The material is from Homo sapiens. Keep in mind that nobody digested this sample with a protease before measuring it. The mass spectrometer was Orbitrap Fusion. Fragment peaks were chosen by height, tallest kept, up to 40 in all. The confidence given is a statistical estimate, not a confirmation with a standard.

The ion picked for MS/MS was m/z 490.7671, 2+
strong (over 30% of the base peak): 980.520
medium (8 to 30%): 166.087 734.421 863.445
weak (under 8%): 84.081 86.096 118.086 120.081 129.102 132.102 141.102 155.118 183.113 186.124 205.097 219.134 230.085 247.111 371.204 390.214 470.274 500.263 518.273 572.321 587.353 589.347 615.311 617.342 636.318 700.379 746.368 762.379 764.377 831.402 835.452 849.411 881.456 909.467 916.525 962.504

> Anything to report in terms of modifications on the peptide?
Yes, oxidation on M2.

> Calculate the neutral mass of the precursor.
Using (m/z − 1.00728) × 2, the mass is 979.520 Da.

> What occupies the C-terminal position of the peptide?
Valine, symbol V.

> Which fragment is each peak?
  980.52 p
  863.45 b_8
  734.42 y_7
  247.11 b_2
  764.38 b_7
  835.45 a_8
  120.08 imm(F)
  881.46 y_8
  84.08 imm(K-17)
  587.35 y_6
  118.09 y_1
  183.11 b_2-64
  390.21 internal FGGK
  746.37 b_7-18
  636.32 b_6
  700.38 b_7-64
  371.20 internal GGKQ
  572.32 b_6-64

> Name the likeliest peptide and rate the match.
VM[+15.9949]FGGKQVV
Match confidence: high, 99%

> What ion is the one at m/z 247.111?
m/z 247.111 is labelled b_2, which refers to the first 2 residues (VM), charge 1+.